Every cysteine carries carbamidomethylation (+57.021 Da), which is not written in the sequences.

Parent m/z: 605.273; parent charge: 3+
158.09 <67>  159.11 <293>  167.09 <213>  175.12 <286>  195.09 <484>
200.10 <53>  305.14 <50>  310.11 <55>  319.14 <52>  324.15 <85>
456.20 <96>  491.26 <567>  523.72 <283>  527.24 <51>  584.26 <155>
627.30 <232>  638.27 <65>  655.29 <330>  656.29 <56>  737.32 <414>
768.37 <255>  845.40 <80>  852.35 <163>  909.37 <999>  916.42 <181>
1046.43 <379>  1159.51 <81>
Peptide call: HGFNAGALHGDMDQTSR
Conf.: 0.99
PTMs: none | Theoretical neutral mass: 1812.7962 Da | Backbone bonds with an ion: 11 of 16 | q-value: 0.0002 | Protein: DEAD-box ATP-dependent RNA helicase RhpA (HYPDE_35323, N0BE01) | Location: 271-287 | Neutral mass: 1812.797 Da | Residues whose order the peaks leave open: H1-G2, F3-N4, M12-D13, Q14-S16
Peaks accounted for: 158.09 is y1-NH3, 167.09 is a2, 175.12 is y1, 195.09 is b2, 200.10 is AGA internal, 310.11 is HGD internal, 319.14 is GFN internal, 324.15 is b3-H2O, 456.20 is b4, 491.26 is y4, 523.72 is y9^2, 527.24 is b5, 584.26 is b6, 627.30 is a7, 638.27 is b7-NH3, 655.29 is b7, 737.32 is y6, 768.37 is b8, 852.35 is y7, 909.37 is y8, 1046.43 is y9, 1159.51 is y10

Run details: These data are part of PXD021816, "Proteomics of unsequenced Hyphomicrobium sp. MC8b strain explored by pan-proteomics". Sampled organism(s): Hyphomicrobium sp. MC8b. Sample details: strain: MC8b; material: cells; medium: mineral minimal medium; time: exponential phase; genome: PRJEB40967. Proteins were proteolysed with trypsin. Instrument = Q Exactive HF.